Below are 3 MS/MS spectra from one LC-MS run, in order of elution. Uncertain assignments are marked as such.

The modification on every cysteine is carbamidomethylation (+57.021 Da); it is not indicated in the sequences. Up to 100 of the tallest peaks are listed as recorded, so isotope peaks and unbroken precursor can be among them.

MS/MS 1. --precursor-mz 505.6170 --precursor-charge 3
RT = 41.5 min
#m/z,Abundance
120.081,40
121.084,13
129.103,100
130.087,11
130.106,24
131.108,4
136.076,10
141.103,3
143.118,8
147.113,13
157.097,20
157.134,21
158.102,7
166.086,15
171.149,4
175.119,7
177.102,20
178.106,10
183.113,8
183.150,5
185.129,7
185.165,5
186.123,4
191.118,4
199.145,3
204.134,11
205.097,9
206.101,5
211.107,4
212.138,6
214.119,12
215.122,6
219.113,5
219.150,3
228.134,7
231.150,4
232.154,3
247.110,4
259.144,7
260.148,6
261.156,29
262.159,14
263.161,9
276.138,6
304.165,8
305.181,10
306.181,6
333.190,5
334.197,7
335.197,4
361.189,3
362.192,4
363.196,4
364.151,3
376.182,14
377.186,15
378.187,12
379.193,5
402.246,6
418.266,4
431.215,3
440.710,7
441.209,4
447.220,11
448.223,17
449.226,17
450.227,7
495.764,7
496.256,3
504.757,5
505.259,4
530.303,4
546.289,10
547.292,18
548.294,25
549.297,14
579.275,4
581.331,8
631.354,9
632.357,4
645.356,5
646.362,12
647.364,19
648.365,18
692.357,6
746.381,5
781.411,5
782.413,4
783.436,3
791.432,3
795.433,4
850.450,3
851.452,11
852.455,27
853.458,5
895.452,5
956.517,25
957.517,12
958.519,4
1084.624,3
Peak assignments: 157.134 a_2; 175.119 y_1; 185.129 b_2; 402.246 y_3; 530.303 y_4; 548.294 b_10-H2O++; 631.354 y_5; 632.357 y_5 iso1; 746.381 y_6; 956.517 y_8; 957.517 y_8 iso1; 958.519 y_8 iso2; 1084.624 y_9
First choice: ALVM(+15.99)KPIDTQLNR (0.90)

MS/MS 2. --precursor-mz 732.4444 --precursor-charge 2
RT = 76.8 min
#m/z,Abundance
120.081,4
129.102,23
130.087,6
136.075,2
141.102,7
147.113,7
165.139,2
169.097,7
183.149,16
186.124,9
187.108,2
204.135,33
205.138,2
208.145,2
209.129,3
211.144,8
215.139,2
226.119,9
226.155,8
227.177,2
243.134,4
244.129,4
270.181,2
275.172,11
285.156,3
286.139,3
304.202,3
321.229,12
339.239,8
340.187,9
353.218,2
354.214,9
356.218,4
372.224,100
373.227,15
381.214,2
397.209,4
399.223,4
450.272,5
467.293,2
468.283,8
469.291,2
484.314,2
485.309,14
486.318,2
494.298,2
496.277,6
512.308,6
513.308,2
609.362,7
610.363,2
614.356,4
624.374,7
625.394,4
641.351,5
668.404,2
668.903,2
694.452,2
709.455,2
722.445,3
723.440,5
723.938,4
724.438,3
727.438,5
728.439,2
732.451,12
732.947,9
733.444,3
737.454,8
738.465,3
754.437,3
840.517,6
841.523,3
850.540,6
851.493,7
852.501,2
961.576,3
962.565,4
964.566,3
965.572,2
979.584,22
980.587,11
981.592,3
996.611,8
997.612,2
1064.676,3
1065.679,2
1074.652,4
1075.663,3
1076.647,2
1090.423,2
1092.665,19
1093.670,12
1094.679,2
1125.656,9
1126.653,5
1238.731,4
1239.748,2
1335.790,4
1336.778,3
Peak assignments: 129.102 y_1-H2O; 130.087 y_1-NH3; 141.102 int(PA-CO); 147.113 y_1; 169.097 int(PA); 183.149 int(PI-CO); 186.124 y_2-H2O; 187.108 y_2-NH3; 204.135 y_2; 205.138 y_2 iso1; 208.145 b_2-H2O; 209.129 b_2-NH3; 211.144 int(PI); 215.139 int(IE-CO); 226.119 int(PAG); 226.155 b_2; 227.177 int(LL); 243.134 int(IE); 270.181 int(GVL); 275.172 y_3; 286.139 int(EGV); 321.229 b_3-H2O; 339.239 b_3; 340.187 int(PIE); 354.214 y_4-H2O; 356.218 int(LLE); 372.224 y_4; 373.227 y_4 iso1; 397.209 int(PIEG); 399.223 int(IEGV); 450.272 b_4-H2O; 468.283 b_4; 485.309 y_5; 496.277 int(PIEGV); 609.362 int(PIEGVL); 610.363 int(PIEGVL) iso1; 614.356 y_6; 624.374 b_6; 668.404 y_13++; 668.903 y_13++ iso1; 723.440 parent-H2O++; 723.938 parent-H2O++ iso1; 724.438 parent-H2O++ iso2; 727.438 y_7; 728.439 y_7 iso1; 732.451 parent++; 732.947 parent++ iso1; 733.444 parent++ iso2; 737.454 b_7; 840.517 y_8; 841.523 y_8 iso1; 850.540 b_8; 961.576 b_9-H2O; 962.565 b_9-NH3; 979.584 b_9; 980.587 b_9 iso1; 981.592 b_9 iso2; 996.611 y_10; 997.612 y_10 iso1; 1064.676 a_10; 1065.679 a_10 iso1; 1074.652 b_10-H2O; 1075.663 b_10-H2O iso1; 1092.665 b_10; 1093.670 b_10 iso1; 1094.679 b_10 iso2; 1125.656 y_11; 1126.653 y_11 iso1; 1238.731 y_12; 1335.790 y_13
First choice: KPIEGVLLEIPAGK (0.99)

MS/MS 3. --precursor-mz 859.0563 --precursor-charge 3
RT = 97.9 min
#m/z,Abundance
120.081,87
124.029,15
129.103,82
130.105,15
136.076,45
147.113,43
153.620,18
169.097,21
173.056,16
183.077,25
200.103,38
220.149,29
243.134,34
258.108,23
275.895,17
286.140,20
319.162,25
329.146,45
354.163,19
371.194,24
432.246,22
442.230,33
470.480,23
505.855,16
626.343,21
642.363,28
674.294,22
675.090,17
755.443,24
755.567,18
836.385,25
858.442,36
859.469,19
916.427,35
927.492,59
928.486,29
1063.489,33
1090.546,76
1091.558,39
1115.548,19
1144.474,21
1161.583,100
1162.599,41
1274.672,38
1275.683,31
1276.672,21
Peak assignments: 120.081 F immonium; 129.103 y_1-H2O; 130.105 y_1-H2O iso1; 147.113 y_1; 286.140 int(PTS); 319.162 y_3; 329.146 int(EQA); 371.194 int(AGIE); 432.246 y_4; 674.294 b_6; 916.427 b_8; 1063.489 b_9; 1144.474 y_10
First choice: KCEQAGIEFIGPTSSMM(+15.99)EMLGDK (0.40); or KCEQAGIEFIGPTSSM(+15.99)MEMLGDK (0.35); or KCEQAGIEFIGPTSSMMEM(+15.99)LGDK (0.15)
The peaks do not settle the modification site.

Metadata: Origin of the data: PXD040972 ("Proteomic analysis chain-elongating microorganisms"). Recorded for this sample: organism: Clostridium kluyveri-dominated enrichment culture; material: cell pellet; medium: mineral medium. Digestion enzyme: trypsin. MS/MS on Q Exactive, fragmentation by HCD.